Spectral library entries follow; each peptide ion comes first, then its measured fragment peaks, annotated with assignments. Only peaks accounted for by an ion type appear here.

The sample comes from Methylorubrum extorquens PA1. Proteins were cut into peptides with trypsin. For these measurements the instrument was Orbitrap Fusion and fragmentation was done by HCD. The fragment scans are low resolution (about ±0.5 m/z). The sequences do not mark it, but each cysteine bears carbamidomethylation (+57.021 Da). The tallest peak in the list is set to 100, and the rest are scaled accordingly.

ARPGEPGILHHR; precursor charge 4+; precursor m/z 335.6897
110.26:18.8 [H immonium] | 175.07:62.3 [y1] | 228.13:41.9 [b2] | 312.20:100.0 [y2] | 382.30:89.8 [b4] | 383.23:28.3 [b4 M+1] |
415.37:26.2 [y7^2] | 449.34:65.2 [y3] | 450.44:13.7 [y3 M+1] | 511.37:23.4 [b5] | 562.47:79.3 [y4]
Certainty: 0.99

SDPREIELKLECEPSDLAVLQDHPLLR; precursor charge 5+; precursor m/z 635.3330
157.10:23.5 [y1-H2O] | 175.18:28.2 [y1] | 203.09:15.0 [b2] | 300.09:27.3 [b3] | 496.41:72.3 [y8^2] | 525.61:41.4 [y14^3] |
546.02:64.5 [y9^2] | 581.48:100.0 [y10^2] | 591.59:33.7 [b10^2] | 787.93:33.6 [y14^2] | 800.62:11.2 [b13^2] | 827.61:11.2 [b7] |
849.33:33.0 [b14^2] | 991.77:12.4 [y8]
Certainty: 0.99